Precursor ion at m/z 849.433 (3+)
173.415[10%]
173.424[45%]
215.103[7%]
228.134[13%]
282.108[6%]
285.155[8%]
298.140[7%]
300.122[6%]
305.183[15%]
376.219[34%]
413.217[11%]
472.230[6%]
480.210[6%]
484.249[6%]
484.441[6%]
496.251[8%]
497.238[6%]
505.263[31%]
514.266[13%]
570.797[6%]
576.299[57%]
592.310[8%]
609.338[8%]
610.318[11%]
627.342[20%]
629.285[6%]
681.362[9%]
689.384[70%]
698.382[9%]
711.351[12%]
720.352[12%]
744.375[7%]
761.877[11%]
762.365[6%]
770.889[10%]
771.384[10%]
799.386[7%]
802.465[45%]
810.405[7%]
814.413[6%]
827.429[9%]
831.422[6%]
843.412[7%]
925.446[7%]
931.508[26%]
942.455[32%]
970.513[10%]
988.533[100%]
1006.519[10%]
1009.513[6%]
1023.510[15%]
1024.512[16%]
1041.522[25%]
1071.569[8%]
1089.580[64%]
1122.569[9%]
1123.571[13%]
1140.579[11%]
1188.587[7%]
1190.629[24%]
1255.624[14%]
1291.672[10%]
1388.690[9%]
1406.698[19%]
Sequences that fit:
  LNGQTLAEDVVDTTTGEILAEAGTK (high, 99%)
Molecular formula: C107H180N28O43
Monoisotopic mass: 2545.2759 Da
Bond coverage: 21 of 24
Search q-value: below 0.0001
Protein match: DNA-directed RNA polymerase (rpoB, C0D8B7)
Residues: 273-297
Species: [Clostridium] asparagiforme
Measured neutral mass: 2545.277 Da
Fragment assignments:
173.415[10%] "none"
173.424[45%] "none"
215.103[7%] "DV internal"
228.134[13%] "b2"
282.108[6%] "none"
285.155[8%] "b3"
298.140[7%] "none"
300.122[6%] "none"
305.183[15%] "y3"
376.219[34%] "y4"
413.217[11%] "b4"
472.230[6%] "none"
480.210[6%] "none"
484.249[6%] "none"
484.441[6%] "none"
496.251[8%] "b5-H2O"
497.238[6%] "b5-NH3"
505.263[31%] "y5"
514.266[13%] "b5"
570.797[6%] "none"
576.299[57%] "y6"
592.310[8%] "none"
609.338[8%] "b6-H2O"
610.318[11%] "b6-NH3"
627.342[20%] "b6"
629.285[6%] "none"
681.362[9%] "b7-NH3"
689.384[70%] "y7"
698.382[9%] "b7"
711.351[12%] "none"
720.352[12%] "none"
744.375[7%] "y15-H2O^2"
761.877[11%] "none"
762.365[6%] "none"
770.889[10%] "none"
771.384[10%] "none"
799.386[7%] "none"
802.465[45%] "y8"
810.405[7%] "b8-NH3"
814.413[6%] "none"
827.429[9%] "b8"
831.422[6%] "none"
843.412[7%] "none"
925.446[7%] "none"
931.508[26%] "y9"
942.455[32%] "b9"
970.513[10%] "y10-H2O"
988.533[100%] "y10"
1006.519[10%] "none"
1009.513[6%] "none"
1023.510[15%] "b10-H2O"
1024.512[16%] "b10-NH3"
1041.522[25%] "b10"
1071.569[8%] "y11-H2O"
1089.580[64%] "y11"
1122.569[9%] "b11-H2O"
1123.571[13%] "b11-NH3"
1140.579[11%] "b11"
1188.587[7%] "none"
1190.629[24%] "y12"
1255.624[14%] "b12"
1291.672[10%] "y13"
1388.690[9%] "y14-H2O"
1406.698[19%] "y14"

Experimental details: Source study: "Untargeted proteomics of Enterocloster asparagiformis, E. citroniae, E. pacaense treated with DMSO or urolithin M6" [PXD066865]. Experimental condition: material: cell lysate; treatment: vehicle (DMSO); time: 4 h. The protein sample was treated with trypsin for digestion. Instrument | Orbitrap Fusion.